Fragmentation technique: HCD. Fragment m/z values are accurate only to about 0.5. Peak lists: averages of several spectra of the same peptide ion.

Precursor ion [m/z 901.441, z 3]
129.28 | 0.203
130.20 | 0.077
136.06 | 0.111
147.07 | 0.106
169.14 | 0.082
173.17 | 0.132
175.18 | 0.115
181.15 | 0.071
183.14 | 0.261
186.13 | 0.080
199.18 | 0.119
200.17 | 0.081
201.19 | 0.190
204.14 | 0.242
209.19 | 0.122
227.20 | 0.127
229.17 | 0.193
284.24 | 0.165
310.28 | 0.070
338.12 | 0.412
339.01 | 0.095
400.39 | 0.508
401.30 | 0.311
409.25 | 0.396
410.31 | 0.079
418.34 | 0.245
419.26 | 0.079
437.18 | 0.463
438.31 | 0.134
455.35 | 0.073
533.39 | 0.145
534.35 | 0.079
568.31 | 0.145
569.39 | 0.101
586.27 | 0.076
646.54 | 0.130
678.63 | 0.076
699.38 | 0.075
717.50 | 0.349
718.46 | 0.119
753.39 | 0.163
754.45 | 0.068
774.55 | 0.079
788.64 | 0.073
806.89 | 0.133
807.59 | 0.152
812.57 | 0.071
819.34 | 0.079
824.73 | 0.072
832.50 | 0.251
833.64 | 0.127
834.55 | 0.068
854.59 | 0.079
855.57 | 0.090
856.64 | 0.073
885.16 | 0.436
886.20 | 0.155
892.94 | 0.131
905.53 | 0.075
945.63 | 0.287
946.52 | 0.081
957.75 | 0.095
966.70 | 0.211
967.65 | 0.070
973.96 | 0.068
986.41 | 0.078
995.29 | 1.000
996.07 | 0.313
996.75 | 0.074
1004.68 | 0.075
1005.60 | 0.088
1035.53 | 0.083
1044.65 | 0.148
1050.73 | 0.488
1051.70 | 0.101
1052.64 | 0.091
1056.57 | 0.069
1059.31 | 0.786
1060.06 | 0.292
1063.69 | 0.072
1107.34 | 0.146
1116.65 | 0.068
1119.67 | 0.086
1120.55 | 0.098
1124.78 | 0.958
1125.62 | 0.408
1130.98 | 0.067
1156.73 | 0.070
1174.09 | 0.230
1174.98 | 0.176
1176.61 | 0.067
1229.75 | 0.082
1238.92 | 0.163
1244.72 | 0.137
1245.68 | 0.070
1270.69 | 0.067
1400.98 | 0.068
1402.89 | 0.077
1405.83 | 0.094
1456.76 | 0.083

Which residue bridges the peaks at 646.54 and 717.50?
Observed difference: 70.96. Matching residue: alanine (A). Residue mass: 71.04.

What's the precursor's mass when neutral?
The expression (m/z − 1.00728) × 3 evaluates to 2701.301 Da.

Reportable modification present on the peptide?
None.

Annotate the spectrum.
175.18 y1 +R
418.34 y4 +TAA
533.39 y5 +D
646.54 y6 +I
717.50 y7 +A
832.50 y8 +D
945.63 y9 +L
1044.65 y10 +V
1244.72 y12 +AE
1456.76 y14 +PD
806.89 y15++ +R
885.16 y17++ +GV
966.70 y18++ +Y
995.29 y19++ +G
1059.31 y20++ +Q
1124.78 y21++ +M
1174.09 y22++ +V
1238.92 y23++ +E
227.20 b2 +EP
455.35 b4 +EV
586.27 b5 +M
699.38 y7-H2O
1156.73 y11-NH3
957.75 y18-H2O++
209.19 b2-H2O
568.31 b5-H2O
753.39 b7-H2O
199.18 a2
136.06 imm(Y)
419.26 y4 iso1
718.46 y7 iso1
833.64 y8 iso1
946.52 y9 iso1
1245.68 y12 iso1

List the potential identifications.
EPEVMQGYGVRPDAEVLDAIDTAAR, probability 99%

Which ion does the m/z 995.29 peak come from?
The signal at m/z 995.29 is annotated y19++: the last 19 residues (GYGVRPDAEVLDAIDTAAR), charge 2+.

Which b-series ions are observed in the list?
b2, b4 and b5.

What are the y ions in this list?
y1, y4, y5, y6, y7, y8, y9, y10, y12, y14, y15, y17, y18, y19, y20, y21, y22 and y23.

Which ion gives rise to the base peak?
The ion y19++ accounts for m/z 995.29: the last 19 residues (GYGVRPDAEVLDAIDTAAR), charge 2+.